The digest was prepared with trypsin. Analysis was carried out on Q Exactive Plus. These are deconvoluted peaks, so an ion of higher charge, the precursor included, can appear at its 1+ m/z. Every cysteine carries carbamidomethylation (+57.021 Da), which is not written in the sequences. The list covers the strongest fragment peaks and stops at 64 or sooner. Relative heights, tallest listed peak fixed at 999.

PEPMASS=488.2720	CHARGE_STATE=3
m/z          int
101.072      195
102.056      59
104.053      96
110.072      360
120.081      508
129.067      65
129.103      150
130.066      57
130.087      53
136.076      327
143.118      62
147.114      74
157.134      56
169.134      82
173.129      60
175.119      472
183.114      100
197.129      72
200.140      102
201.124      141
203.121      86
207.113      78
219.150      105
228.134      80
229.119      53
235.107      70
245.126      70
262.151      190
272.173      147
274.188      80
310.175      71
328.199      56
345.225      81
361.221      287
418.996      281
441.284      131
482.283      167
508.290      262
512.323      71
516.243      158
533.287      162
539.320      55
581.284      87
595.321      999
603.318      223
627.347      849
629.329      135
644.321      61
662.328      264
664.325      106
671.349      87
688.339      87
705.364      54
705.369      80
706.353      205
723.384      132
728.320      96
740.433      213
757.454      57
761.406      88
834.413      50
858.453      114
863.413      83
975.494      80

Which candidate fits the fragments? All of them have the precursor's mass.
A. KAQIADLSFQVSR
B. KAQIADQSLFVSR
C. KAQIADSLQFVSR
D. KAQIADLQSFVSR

KAQIADLQSFVSR, listed as D.

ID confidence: 99%
Matched peaks:
101.072 → imm Q
120.081 → imm F
175.119 → y1
183.114 → b2-NH3
200.140 → b2
201.124 → int. DL-CO
207.113 → int. SF-CO
229.119 → int. DL
235.107 → int. SF
245.126 → y2-NH3
262.151 → y2
328.199 → b3
361.221 → y3
441.284 → b4
508.290 → y4
512.323 → b5
595.321 → y5
627.347 → b6
705.369 → y6-H2O
706.353 → y6-NH3
723.384 → y6
740.433 → b7